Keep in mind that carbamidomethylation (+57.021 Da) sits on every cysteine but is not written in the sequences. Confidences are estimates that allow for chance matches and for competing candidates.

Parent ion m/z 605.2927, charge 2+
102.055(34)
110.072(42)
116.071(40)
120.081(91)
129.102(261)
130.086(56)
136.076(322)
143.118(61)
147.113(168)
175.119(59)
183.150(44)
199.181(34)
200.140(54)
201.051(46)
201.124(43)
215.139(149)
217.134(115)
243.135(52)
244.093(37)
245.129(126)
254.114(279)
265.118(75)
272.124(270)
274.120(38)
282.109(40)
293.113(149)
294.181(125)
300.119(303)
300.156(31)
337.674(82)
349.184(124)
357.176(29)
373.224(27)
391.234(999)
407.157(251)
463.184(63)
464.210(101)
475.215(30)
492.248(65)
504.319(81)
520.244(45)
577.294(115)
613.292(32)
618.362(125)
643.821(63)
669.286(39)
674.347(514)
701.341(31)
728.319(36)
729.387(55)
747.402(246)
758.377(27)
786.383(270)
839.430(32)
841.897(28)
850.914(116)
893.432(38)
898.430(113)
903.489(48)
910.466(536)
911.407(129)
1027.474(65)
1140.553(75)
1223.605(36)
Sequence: (fo)-DGVYENIPFK
Confidence: 0.85
Chemical formula: C56H80N12O18; Intensity explained: 60%; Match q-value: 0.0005; Measured neutral mass: 1208.571 Da; Order taken from the database: D1-G2
Ion assignments:
102.055  imm(E)
120.081  imm(F)
129.102  y1-H2O
130.086  y1-NH3
136.076  imm(Y)
147.113  y1
201.051  b2
217.134  internal PF-CO
244.093  internal EN
245.129  internal PF
265.118  internal YE-CO
272.124  a3
282.109  b3-H2O
293.113  internal YE
294.181  y2
300.119  b3
357.176  internal ENI
373.224  y3-H2O
391.234  y3
407.157  internal YEN
463.184  b4
504.319  y4
520.244  internal YENI
618.362  y5
729.387  y6-H2O
747.402  y6
893.432  y7-NH3
910.466  y7

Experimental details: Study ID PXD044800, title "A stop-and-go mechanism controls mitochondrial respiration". Species: Saccharomyces cerevisiae. Conditions of this sample: material: mitochondria. Protease: trypsin. Mass spectrometer used: Orbitrap Exploris 480.